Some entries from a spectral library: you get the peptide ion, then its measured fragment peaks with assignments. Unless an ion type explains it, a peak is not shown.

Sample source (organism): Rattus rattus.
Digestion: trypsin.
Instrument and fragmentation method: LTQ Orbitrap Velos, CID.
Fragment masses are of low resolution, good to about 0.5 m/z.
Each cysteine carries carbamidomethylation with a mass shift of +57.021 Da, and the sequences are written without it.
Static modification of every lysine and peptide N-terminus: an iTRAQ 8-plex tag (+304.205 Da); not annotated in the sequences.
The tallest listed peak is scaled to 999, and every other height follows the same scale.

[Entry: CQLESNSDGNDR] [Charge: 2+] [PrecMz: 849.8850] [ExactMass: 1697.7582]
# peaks
	437.40/49 a1+
	443.22/35 y4-H2O+
	444.25/84 y4-NH3+
	461.25/999 y4+
	462.25/166 y4+ isotope
	465.29/192 b1+
	565.45/47 a2+
	576.38/93 b2-NH3+ or y5+
	593.33/267 b2+
	594.39/64 b2+ isotope
	645.36/49 y6-H2O+
	663.26/185 y6+
	664.46/43 y6+ isotope
	678.46/152 a3+
	706.47/329 b3+
	707.45/91 b3+ isotope
	760.42/82 y7-NH3+
	777.41/158 y7+
	778.52/97 y7+ isotope
	807.49/118 a4+
	818.34/80 b4-NH3+
	819.28/49 b4-NH3+ isotope
	864.44/480 y8+
	865.44/140 y8+ isotope
	904.51/41 b5-H2O+
	922.52/77 b5+
	975.45/103 y9-H2O+
	993.46/327 y9+
	994.45/104 y9+ isotope
	1036.55/103 b6+
	1037.55/65 b6+ isotope
	1089.57/40 y10-NH3+
	1105.48/36 b7-H2O+
	1106.56/226 y10+
	1107.54/99 y10+ isotope
	1123.66/56 b7+
	1216.57/91 y11-H2O+
	1217.51/136 y11-NH3+
	1218.58/66 y11-NH3+ isotope
	1220.54/50 b8-H2O+
	1221.58/97 b8-NH3+
	1234.56/150 y11+
	1235.54/108 y11+ isotope
	1238.58/766 b8+
	1239.55/283 b8+ isotope
	1507.76/40 b11-NH3+
	1524.66/229 b11+
	1525.69/101 b11+ isotope
Match confidence: almost certain

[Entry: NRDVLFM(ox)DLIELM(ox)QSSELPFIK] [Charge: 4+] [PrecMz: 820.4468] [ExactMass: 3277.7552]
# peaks
	405.02/425 y4++
	451.46/741 y1+
	452.51/118 y1+ isotope
	564.46/448 y2+
	690.53/89 b3+
	711.61/221 y3+
	713.03/377 b9++
	769.69/500 b10++
	771.56/168 b4-H2O+
	791.61/135 y4-NH3+
	834.29/210 b11++
	871.80/190 y12++
	890.81/461 b12++
	921.72/303 y5+
	922.78/225 y5+ isotope
	964.34/413 b13++
	1028.32/379 b14++
	1042.08/103 y15++
	1071.53/426 b15++
	1179.89/999 b17++
	1236.41/706 b18++
Match confidence: almost certain

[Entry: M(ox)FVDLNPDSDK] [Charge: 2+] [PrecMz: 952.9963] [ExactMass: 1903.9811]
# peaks
	451.41/960 y1+
	452.35/308 b1+
	599.40/188 b2+
	653.51/728 y3+
	654.47/130 y3+ isotope
	698.51/500 b3+
	699.47/100 b3+ isotope
	768.56/90 y4+
	813.55/699 b4+
	814.54/226 b4+ isotope
	865.56/999 y5+
	866.59/259 y5+ isotope
	898.62/120 a5+
	926.60/246 b5+
	979.59/352 y6+
	980.62/91 y6+ isotope
	1040.62/763 b6+
	1041.59/382 b6+ isotope
	1092.68/777 y7+
	1093.63/368 y7+ isotope
	1207.68/388 y8+
	1208.66/195 y8+ isotope
	1252.67/432 b8+
	1253.65/259 b8+ isotope
	1453.75/333 y10+
	1454.70/575 b10+
	1455.69/328 b10+ isotope
Match confidence: almost certain

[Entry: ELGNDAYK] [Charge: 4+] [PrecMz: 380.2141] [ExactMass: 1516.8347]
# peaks
	136.09/318 immonium Y
	226.19/88 y1++
	307.85/872 y2++
	343.50/197 y3++
	408.54/105 b5-H2O++
	417.39/578 b5++
	434.31/530 b1+
	435.37/66 b1+ isotope
	448.97/90 y5-H2O++
	451.39/999 y1+
	452.84/873 b6++
	457.64/182 y5++
	486.36/114 y6++
	542.98/159 y7++
	547.36/199 b2+
	548.50/28 b2+ isotope
	586.43/26 b3-H2O+
	604.44/78 b3+
	614.46/294 y2+
	615.42/50 y2+ isotope
	833.56/92 b5+
	834.62/42 b5+ isotope
	904.60/35 b6+
Match confidence: almost certain